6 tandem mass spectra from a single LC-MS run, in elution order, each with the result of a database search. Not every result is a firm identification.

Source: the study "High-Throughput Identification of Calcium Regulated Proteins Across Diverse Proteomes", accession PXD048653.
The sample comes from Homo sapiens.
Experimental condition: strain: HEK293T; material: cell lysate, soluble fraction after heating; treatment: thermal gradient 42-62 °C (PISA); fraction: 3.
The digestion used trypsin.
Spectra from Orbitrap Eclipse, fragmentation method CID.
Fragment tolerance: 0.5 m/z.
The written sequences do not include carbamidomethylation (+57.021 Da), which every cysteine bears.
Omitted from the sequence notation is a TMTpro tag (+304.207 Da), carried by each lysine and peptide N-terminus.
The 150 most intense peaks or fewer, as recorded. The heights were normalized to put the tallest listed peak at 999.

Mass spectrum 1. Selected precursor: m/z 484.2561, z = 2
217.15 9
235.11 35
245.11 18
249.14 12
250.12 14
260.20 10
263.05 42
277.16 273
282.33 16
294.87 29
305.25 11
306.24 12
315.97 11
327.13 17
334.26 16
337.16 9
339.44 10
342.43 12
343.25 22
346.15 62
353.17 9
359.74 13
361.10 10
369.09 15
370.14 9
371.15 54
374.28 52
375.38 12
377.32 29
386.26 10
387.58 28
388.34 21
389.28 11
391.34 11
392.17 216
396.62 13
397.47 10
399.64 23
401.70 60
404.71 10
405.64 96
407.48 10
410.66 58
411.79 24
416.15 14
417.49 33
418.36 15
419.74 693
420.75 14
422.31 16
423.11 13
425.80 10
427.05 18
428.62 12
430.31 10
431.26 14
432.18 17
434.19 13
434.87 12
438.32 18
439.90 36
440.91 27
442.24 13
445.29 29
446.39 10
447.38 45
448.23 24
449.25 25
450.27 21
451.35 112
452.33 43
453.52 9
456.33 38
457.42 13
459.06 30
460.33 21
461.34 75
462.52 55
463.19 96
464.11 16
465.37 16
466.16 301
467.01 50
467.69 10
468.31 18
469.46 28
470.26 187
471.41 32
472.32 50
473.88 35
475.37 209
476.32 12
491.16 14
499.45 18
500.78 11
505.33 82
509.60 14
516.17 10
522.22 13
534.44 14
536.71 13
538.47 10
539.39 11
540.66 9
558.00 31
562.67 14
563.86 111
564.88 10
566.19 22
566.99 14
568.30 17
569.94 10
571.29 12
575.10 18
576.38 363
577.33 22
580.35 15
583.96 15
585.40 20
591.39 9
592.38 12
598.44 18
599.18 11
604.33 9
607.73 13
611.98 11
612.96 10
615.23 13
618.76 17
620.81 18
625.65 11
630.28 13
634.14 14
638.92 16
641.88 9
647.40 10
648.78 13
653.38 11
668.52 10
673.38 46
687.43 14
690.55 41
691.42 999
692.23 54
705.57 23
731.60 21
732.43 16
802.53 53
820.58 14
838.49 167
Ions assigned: no ion series assigned
Suggested sequence: no confident match

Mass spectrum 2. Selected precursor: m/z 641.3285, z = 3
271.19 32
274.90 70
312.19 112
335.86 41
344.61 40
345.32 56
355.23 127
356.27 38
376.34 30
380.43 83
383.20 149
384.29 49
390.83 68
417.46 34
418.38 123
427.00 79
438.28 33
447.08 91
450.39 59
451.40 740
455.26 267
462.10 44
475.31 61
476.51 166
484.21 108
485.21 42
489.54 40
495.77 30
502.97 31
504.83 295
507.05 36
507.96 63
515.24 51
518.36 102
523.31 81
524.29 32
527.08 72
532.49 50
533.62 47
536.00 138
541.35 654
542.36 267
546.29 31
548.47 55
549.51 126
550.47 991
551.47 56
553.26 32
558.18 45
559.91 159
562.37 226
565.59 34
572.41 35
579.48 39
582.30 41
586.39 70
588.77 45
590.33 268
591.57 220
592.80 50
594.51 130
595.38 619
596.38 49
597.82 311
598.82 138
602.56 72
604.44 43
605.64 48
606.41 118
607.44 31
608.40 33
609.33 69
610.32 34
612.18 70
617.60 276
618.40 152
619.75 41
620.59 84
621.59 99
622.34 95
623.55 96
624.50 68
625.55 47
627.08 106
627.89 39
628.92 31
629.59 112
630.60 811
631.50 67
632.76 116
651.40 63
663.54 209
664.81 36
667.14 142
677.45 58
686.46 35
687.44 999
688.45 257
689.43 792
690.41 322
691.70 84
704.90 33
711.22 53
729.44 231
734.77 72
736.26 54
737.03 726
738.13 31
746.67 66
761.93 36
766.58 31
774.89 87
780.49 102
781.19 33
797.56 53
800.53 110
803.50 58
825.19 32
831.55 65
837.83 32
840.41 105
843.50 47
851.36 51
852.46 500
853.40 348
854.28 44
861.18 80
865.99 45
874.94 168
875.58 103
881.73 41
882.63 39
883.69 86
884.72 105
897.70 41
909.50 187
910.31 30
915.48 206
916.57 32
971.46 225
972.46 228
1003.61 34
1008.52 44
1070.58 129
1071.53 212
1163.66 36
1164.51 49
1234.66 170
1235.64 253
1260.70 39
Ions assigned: no ion series assigned
Suggested sequence: unidentified

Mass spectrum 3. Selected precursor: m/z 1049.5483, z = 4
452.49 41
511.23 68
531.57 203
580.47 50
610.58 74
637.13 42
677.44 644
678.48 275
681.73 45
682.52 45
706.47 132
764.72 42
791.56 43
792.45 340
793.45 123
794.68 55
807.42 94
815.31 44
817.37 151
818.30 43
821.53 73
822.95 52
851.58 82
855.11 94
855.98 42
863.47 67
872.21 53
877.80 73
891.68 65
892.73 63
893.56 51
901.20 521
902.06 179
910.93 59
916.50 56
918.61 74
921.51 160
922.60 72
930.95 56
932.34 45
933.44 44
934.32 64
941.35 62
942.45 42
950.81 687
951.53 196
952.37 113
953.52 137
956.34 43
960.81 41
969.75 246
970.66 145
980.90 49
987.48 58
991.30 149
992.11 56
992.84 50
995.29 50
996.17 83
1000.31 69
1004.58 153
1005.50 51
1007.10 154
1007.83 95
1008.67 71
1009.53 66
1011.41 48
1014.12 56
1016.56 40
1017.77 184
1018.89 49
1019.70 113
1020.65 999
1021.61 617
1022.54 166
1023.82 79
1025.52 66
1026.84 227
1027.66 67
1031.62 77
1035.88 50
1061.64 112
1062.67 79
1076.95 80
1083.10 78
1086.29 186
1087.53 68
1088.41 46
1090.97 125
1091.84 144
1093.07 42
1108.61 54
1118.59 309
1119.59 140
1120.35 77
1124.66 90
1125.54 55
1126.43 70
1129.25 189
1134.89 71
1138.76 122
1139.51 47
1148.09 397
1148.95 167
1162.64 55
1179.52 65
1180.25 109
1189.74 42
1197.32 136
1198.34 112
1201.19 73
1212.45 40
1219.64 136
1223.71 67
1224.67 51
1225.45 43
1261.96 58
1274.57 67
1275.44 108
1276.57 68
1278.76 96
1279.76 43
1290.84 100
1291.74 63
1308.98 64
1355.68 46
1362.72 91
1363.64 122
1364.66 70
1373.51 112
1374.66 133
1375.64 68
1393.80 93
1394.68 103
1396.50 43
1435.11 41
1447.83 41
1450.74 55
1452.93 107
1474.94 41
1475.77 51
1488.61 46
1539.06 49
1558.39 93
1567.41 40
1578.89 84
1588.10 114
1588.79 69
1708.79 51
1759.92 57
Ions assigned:
* 1020.65 = y23-H2O 3+ or b14 2+
* 677.44 = y3 or b3
* 792.45 = y4
* 1118.59 = b7
* 1026.84 = y23 3+
* 1119.59 = b7 13C
* 1219.64 = a8
* 1374.66 = y9
* 793.45 = y4 13C
* 1019.70 = b6
* 1394.68 = b9
* 1588.79 = y24 2+
* 1375.64 = y9 13C
Suggested sequence: ERSTQIVEFMQRCASHMQAIIQGFSYDLLK (0.30); else another sequence or form (0.70)

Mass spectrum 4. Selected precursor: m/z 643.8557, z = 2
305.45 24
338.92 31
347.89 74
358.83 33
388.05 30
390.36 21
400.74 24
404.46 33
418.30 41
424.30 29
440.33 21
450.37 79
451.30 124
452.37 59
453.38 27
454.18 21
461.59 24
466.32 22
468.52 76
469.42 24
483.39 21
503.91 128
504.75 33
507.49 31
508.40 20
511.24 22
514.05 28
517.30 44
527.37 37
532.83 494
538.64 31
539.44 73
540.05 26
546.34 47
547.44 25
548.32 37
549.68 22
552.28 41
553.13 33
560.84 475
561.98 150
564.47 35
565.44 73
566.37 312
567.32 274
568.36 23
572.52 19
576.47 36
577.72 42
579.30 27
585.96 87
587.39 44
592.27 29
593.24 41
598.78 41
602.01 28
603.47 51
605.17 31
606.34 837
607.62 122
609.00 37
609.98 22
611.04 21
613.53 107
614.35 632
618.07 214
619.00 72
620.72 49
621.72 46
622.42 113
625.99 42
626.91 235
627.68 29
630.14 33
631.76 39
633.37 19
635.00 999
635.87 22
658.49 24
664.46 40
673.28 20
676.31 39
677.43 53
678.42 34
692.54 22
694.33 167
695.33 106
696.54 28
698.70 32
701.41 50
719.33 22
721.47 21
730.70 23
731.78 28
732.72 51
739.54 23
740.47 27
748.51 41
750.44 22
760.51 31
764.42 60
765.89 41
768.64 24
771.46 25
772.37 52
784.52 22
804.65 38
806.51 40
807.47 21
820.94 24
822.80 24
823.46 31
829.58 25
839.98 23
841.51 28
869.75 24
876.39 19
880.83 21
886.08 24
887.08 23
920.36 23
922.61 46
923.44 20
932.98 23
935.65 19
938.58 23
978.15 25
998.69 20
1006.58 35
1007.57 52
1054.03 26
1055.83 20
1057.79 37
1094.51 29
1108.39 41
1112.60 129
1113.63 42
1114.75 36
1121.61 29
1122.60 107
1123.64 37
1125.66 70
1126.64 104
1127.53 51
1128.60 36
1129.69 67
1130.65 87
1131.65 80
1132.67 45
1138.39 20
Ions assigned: no ion series assigned
Suggested sequence: unidentified

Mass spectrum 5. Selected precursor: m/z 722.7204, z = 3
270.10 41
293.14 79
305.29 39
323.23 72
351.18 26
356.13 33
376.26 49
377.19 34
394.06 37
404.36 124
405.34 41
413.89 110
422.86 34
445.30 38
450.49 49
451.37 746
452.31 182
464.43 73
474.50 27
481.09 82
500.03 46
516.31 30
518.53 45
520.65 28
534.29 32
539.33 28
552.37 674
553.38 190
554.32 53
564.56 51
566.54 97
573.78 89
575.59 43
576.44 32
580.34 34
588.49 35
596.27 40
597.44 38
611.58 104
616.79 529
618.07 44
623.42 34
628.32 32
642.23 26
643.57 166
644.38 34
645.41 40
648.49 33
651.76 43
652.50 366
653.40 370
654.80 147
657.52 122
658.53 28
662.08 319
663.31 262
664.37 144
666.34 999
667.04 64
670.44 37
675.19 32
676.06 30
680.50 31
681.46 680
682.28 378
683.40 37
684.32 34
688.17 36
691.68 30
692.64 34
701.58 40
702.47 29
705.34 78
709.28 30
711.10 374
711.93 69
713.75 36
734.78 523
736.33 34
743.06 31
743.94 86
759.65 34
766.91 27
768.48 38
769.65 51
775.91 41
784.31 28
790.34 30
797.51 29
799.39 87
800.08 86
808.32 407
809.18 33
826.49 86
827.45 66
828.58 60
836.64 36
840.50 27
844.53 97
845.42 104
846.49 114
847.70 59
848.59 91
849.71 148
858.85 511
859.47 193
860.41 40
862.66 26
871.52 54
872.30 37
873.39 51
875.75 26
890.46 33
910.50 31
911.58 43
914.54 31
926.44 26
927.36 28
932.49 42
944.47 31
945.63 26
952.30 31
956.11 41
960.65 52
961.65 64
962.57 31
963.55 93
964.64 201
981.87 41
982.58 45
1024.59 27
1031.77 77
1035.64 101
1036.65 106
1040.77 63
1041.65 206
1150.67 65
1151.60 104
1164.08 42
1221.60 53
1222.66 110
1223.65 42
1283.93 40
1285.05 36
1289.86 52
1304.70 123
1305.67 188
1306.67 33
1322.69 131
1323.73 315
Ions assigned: no ion series assigned
Suggested sequence: none found

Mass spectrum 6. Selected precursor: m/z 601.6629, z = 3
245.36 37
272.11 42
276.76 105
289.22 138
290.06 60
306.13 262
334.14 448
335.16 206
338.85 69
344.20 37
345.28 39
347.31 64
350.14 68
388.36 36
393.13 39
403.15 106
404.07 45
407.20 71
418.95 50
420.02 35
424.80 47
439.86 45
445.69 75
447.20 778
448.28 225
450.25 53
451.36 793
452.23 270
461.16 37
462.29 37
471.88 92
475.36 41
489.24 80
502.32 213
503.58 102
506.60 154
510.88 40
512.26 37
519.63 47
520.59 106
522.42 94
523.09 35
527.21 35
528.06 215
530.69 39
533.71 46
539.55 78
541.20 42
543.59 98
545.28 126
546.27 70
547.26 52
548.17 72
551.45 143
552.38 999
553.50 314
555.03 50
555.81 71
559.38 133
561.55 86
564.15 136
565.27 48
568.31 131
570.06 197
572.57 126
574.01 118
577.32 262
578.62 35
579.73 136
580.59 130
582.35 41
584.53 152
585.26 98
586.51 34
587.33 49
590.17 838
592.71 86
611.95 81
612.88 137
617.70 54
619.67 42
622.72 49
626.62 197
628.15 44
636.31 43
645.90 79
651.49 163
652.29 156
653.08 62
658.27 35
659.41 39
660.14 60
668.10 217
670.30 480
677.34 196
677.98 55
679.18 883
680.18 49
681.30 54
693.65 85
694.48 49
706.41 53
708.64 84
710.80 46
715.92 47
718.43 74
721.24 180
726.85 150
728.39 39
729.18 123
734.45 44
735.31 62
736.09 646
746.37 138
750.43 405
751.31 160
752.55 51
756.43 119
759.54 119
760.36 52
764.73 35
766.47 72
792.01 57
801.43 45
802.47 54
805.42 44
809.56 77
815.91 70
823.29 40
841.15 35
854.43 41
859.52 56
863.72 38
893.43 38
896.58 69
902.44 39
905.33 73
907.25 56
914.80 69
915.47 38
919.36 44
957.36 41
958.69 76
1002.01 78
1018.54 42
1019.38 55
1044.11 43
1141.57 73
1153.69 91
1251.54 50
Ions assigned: no ion series assigned
Suggested sequence: unknown